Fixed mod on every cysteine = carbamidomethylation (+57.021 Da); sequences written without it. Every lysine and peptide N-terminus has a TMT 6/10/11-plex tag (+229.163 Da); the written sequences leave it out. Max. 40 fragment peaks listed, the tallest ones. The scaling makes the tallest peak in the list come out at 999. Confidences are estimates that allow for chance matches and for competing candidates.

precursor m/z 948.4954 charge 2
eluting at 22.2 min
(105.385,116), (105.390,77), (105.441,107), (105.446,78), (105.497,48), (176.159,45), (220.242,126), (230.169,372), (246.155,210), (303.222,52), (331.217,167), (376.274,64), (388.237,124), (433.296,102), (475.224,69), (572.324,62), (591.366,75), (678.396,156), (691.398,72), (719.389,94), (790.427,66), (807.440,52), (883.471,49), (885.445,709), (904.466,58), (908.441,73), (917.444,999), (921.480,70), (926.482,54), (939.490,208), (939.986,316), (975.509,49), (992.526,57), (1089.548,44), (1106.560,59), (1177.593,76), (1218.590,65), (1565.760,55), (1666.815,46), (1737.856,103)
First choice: TGPSFANANESGTGK, probability 99%
Modifications: only the fixed ones
Monoisotopic mass: 1894.9790 Da
Error: -1.5 ppm
Matched intensity: 46%
Cleavages seen: 12 of 14
From protein: ABC transporter substrate-binding protein (DQK91_19555, A0A6P1ZEQ2)
What each peak is: 230.169 is tag ion | 303.222 is a1 | 331.217 is b1 | 376.274 is y1 | 388.237 is b2 | 433.296 is y2 | 572.324 is b4 | 591.366 is y4 | 678.396 is y5 | 691.398 is a5 | 719.389 is b5 | 790.427 is b6 | 807.440 is y6 | 904.466 is b7 | 921.480 is y7 | 939.490 is parent-H2O^2+ | 939.986 is parent-NH3^2+ | 975.509 is b8 | 992.526 is y8 | 1089.548 is b9 | 1106.560 is y9 | 1177.593 is y10 | 1218.590 is b10 | 1565.760 is y14

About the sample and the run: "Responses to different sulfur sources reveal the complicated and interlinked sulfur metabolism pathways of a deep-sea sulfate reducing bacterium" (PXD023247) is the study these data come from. The origin of the sample is Oceanidesulfovibrio marinus. For digestion, trypsin was used. Tandem mass spectra were obtained on Q Exactive Plus by means of HCD fragmentation.